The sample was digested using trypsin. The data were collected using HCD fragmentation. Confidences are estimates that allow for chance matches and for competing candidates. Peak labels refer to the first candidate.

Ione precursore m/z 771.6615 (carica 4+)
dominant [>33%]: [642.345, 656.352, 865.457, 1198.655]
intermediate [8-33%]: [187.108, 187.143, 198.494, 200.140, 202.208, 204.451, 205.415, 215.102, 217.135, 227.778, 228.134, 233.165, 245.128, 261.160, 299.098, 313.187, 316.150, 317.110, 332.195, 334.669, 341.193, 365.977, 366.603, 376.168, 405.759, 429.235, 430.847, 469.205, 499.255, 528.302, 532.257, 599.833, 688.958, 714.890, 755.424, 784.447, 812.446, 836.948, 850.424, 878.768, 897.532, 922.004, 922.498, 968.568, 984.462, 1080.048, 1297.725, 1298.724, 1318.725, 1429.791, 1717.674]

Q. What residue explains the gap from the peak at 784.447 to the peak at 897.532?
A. A residue mass of 113.084, that of leucine or isoleucine (L/I), matches the observed gap of 113.085.

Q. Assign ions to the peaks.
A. y3 +HGK 341.193; y5^3 +FA 187.108; y6 +P 656.352; y7 +K 784.447; y8 +L 897.532; y9 +A 968.568; y11 +TE 1198.655; y11^2 599.833; y12 +V 1297.725; y13^2 +M 714.890; y15^2 +PF 836.948; y16^2 +G 865.457; y17^2 +L 922.004; y21^2 1080.048; b4 429.235; b5 +V 528.302; b6 +N 642.345; b7 +I 755.424; b8 +G 812.446; a2 187.143; int NI-28 200.140; int DV 215.102; int PF-28 217.135; int NI 228.134; int PF 245.128; int VVN 313.187; int TDV 316.150; int GGSD 317.110; int PFM 376.168; y17^2 iso1 922.498; y12 iso1 1298.724

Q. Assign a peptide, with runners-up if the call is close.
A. ITDVVNIGIGGSDLGPFMVTEALKPFAHGK (99%)

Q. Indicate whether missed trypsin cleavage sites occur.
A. Missed cleavages: none.

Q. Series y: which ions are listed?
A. y3, y5, y6, y7, y8, y9, y11, y12, y13, y15, y16, y17 and y21.